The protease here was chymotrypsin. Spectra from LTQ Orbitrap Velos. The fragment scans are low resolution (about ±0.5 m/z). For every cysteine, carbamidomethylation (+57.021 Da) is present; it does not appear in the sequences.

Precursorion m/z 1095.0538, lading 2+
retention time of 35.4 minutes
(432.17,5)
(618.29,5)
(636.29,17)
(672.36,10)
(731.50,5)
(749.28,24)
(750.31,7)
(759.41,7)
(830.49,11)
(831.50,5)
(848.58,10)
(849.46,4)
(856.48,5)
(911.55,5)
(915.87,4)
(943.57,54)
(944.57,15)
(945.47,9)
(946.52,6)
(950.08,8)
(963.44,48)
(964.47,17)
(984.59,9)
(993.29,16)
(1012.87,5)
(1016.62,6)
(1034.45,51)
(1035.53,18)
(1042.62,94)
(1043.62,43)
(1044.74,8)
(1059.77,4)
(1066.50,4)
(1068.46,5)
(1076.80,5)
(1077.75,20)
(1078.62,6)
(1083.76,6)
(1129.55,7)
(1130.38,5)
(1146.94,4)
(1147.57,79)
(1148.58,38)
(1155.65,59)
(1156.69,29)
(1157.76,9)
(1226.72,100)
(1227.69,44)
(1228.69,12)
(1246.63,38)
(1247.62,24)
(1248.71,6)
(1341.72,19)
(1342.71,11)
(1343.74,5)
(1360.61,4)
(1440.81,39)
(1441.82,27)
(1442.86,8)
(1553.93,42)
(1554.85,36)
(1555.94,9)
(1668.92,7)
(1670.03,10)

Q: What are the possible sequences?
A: GVDVTTKEIVLADVIDNDSW - 0.99

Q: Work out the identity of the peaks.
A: 618.29 -> y5-H2O, 636.29 -> y5, 749.28 -> y6, 750.31 -> y6+i, 830.49 -> b8, 831.50 -> b8+i, 848.58 -> y7, 849.46 -> y7+i, 943.57 -> b9, 944.57 -> b9+i, 963.44 -> y8, 964.47 -> y8+i, 993.29 -> b19^2, 1034.45 -> y9, 1035.53 -> y9+i, 1042.62 -> b10, 1043.62 -> b10+i, 1066.50 -> y19^2, 1129.55 -> y10-H2O, 1130.38 -> y10-H2O+i, 1147.57 -> y10, 1148.58 -> y10+i, 1155.65 -> b11, 1156.69 -> b11+i, 1226.72 -> b12, 1227.69 -> b12+i, 1246.63 -> y11, 1247.62 -> y11+i, 1341.72 -> b13, 1440.81 -> b14, 1441.82 -> b14+i, 1553.93 -> b15, 1554.85 -> b15+i, 1668.92 -> b16